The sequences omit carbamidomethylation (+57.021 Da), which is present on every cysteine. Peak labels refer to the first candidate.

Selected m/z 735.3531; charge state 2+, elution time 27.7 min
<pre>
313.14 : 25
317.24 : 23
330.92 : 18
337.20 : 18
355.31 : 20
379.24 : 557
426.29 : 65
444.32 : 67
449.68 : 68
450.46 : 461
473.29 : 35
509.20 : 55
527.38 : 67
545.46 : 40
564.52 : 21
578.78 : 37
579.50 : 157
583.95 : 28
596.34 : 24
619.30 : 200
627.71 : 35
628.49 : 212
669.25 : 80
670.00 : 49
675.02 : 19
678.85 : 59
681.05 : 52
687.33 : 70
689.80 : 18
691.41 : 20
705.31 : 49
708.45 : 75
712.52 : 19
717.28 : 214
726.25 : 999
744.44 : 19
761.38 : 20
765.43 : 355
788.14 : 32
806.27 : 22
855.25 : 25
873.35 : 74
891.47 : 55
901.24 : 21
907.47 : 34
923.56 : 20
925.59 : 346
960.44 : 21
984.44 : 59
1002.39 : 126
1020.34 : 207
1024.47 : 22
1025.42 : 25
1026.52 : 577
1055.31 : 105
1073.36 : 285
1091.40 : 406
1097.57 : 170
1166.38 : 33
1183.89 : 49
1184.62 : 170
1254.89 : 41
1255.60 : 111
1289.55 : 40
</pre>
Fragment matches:
726.25,p-H2O++
1026.52,y9
379.24,y3
450.46,y4
1091.40,b11
765.43,y7
925.59,y8
628.49,y12++
1020.34,b10
619.30,y12-H2O++
1184.62,y11
1097.57,y10
579.50,y5
1002.39,b10-H2O
1255.60,y12
708.45,y6
873.35,b9-H2O
687.33,b7-H2O
444.32,b5
527.38,b6-H2O
426.29,b5-H2O
678.85,y13++
891.47,b9
705.31,b7
545.46,b6
1289.55,b13
907.47,y8-H2O
691.41,y6-NH3
355.31,b4-H2O
744.44,b8-H2O
Sequence: ITASATCGEEAPTR(+6.02)
Est. probability: 99%
PTMs: a heavy SILAC label on R14; Chemical formula: C52[13C]6H98N18O24S; Theoretical neutral mass: 1468.6923 Da; Precursor mass error: -0.5 ppm; Matched intensity: 78%; Backbone bonds with an ion: 12 of 13; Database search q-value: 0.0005; Protein's organism: Mus musculus; Precursor neutral mass: 1468.692 Da; Residues the ladder does not order: P12-T13

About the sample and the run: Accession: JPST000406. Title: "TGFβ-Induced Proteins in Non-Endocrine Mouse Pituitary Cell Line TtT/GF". In terms of species, the sample is from Mus musculus. Recorded for this sample: strain: TtT/GF; material: cultured cells; silac mix: vehicle (light) and SB431542 TGFβ receptor I inhibitor (heavy); fraction: fraction 4. Proteins were cut into peptides with trypsin. Mass spectrometer: LTQ Orbitrap. MS2 resolution: low (0.5 m/z tolerance).